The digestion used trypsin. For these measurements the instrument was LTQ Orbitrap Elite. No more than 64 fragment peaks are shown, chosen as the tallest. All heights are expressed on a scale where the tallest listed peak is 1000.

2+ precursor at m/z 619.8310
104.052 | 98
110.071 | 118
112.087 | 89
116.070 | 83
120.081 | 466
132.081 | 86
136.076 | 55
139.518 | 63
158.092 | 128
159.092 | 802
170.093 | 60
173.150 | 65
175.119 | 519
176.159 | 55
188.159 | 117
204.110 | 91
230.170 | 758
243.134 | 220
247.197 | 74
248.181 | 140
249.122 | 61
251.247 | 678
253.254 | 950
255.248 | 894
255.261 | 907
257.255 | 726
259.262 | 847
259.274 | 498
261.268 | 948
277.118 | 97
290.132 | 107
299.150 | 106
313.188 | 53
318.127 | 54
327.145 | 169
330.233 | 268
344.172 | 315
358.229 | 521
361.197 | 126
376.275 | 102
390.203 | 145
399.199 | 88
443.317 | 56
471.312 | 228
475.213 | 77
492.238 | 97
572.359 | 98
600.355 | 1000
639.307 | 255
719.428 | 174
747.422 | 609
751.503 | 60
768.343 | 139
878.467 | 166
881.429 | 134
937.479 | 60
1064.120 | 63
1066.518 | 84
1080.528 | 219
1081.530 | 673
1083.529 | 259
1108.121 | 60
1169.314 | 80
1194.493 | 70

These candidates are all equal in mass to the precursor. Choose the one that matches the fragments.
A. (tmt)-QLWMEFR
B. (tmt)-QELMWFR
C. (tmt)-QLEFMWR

Which one? C, (tmt)-QLEFMWR.

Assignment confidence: near certain, 99%
Identified fragments: 600.355 -> b3, 159.092 -> immonium W, 230.170 -> tag ion, 747.422 -> b4, 358.229 -> b1, 175.119 -> y1, 120.081 -> immonium F, 344.172 -> y2-NH3, 330.233 -> a1, 639.307 -> y4, 471.312 -> b2, 719.428 -> a4, 878.467 -> b5, 390.203 -> int LEF, 768.343 -> y5, 881.429 -> y6, 158.092 -> y1-NH3, 361.197 -> y2, 572.359 -> a3, 104.052 -> immonium M, 492.238 -> y3, 112.087 -> immonium R-NH3, 475.213 -> y3-NH3, 443.317 -> a2